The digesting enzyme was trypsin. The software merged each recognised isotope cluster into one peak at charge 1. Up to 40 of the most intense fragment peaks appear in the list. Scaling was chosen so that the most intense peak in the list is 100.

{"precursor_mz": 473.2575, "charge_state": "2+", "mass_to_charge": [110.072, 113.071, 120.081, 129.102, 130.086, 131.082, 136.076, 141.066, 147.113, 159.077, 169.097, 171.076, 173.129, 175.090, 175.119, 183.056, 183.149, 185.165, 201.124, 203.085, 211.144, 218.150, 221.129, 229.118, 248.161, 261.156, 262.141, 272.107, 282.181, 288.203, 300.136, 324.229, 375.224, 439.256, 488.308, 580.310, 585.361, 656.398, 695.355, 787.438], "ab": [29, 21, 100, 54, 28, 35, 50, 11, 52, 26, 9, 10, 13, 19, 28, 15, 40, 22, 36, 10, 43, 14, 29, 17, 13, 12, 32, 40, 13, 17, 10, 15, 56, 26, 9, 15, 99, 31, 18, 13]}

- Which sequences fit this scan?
  GTMAPILDK
Probability correct: 0.99
Other possibilities: -

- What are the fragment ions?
  - y1, 147.11
- y2, 262.14
- y3, 375.22
- y4, 488.31
- y5, 585.36
- y6, 656.40
- y7, 787.44
- b2, 159.08
- y1-H2O, 129.10
- y1-NH3, 130.09
- b2-H2O, 141.07
- b3-H2O, 272.11
- a2, 131.08
- internal-API, 282.18
- internal-MAP, 300.14
- internal-PIL, 324.23
- internal-PILD, 439.26

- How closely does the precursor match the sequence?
  Theoretical m/z = 473.2573, thus error = +0.4 ppm.

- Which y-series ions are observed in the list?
  y1, y2, y3, y4, y5, y6 and y7.

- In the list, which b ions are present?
  b2.

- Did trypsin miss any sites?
  None.